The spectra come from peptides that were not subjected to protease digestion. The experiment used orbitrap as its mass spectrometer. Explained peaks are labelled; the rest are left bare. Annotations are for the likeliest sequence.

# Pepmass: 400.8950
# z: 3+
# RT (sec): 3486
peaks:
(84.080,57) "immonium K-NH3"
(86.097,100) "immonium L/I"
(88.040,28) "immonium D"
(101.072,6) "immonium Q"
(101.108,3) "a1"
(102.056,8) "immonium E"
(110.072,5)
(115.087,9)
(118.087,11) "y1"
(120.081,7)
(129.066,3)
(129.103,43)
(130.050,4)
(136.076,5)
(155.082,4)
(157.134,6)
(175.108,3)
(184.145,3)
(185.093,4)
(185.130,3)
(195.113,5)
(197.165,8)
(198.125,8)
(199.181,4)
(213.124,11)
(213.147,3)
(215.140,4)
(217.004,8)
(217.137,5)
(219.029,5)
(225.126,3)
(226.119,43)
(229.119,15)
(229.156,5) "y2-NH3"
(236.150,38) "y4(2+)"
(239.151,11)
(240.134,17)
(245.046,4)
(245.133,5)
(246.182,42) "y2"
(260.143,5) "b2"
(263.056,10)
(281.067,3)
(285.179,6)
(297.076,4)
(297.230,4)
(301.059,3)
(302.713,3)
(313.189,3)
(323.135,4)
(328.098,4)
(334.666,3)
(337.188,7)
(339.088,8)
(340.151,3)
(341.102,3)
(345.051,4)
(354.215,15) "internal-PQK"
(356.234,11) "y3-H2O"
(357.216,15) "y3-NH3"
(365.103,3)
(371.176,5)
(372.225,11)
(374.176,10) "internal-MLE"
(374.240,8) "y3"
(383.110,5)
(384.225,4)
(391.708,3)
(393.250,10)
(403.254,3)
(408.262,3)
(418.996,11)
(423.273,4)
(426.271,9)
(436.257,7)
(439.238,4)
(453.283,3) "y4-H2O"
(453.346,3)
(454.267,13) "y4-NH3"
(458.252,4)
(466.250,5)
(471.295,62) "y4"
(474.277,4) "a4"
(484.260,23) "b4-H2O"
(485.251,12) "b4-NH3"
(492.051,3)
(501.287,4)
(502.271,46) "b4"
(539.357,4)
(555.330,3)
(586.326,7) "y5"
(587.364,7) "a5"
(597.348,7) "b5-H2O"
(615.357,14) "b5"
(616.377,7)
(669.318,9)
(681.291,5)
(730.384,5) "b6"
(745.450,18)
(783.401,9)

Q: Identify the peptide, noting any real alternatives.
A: KMLEIDPQKV
Certainty: 0.99
Next best: nothing close

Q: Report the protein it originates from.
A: Acetyl-CoA acetyltransferase, mitochondrial (ACAT1, P24752), residues 365 to 374.

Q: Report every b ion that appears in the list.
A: b2, b4, b5 and b6.

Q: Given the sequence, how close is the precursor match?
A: The deviation from the calculated m/z of 400.8934 is +4.0 ppm.

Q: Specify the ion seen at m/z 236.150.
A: The m/z 236.150 peak is y4(2+), meaning the last 4 residues (PQKV), charge 2+.